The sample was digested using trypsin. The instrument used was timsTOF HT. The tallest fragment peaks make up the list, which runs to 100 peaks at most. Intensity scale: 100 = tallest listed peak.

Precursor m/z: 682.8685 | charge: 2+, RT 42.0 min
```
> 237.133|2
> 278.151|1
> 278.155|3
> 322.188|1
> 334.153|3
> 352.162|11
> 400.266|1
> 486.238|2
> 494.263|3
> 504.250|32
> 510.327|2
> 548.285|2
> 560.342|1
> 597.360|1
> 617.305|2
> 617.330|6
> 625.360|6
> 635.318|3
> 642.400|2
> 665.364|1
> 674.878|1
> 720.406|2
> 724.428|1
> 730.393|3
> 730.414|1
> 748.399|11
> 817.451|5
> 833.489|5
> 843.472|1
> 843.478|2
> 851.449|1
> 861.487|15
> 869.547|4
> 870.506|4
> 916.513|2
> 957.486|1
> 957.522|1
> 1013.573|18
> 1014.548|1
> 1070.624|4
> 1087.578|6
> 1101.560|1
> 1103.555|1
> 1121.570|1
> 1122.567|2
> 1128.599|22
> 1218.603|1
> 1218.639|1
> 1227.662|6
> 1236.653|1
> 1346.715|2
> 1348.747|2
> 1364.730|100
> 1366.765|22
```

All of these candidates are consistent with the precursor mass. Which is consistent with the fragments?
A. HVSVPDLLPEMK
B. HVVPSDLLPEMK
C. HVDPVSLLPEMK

HVDPVSLLPEMK, listed as C.

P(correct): 99%
Fragment annotation: 1364.730 [precursor], 504.250 [y4], 1128.599 [y10], 1013.573 [y9], 861.487 [b8], 352.162 [b3], 748.399 [b7], 617.330 [y5], 1227.662 [y11], 1087.578 [b10], 817.451 [y7], 833.489 [a8], 334.153 [b3-18], 635.318 [b6], 278.155 [y2], 730.393 [b7-18], 548.285 [b5], 916.513 [y8], 510.327 [PVSLL internal], 617.305 [b6-18], 237.133 [b2], 486.238 [y4-18], 720.406 [a7], 730.414 [y6], 843.472 [b8-18], 1218.603 [b11]